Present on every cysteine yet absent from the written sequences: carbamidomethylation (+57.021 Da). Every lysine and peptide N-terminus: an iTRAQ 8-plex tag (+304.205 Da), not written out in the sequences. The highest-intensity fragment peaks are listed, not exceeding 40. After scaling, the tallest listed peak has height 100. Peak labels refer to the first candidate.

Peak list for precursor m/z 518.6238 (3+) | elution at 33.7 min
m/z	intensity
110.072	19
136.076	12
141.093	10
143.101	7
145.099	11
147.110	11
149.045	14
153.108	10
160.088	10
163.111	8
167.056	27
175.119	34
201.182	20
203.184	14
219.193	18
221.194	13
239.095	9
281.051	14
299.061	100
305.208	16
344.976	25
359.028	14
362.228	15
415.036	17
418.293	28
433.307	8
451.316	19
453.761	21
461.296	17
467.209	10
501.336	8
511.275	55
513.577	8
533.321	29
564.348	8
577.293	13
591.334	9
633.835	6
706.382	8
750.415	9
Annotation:
136.076 → immonium Y
175.119 → y(1)
418.293 → b(1)
453.761 → y(7)²⁺
511.275 → y(8)²⁺
533.321 → b(2)
564.348 → y(4)
577.293 → b(7)²⁺
633.835 → b(8)²⁺
750.415 → y(6)
Call: LDDRGEYIIR, probability 99%
Matched intensity: 31% | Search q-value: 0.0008 | Species: Penaeus vannamei | Order taken from the database: G5-E6

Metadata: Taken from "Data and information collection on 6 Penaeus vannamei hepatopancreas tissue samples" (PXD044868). Organism of origin: Penaeus vannamei. Experimental condition: material: hepatopancreas; treatment: white spot syndrome virus infection; time: 12 h post infection. The digestion used trypsin. Analysis was carried out on Q Exactive HF.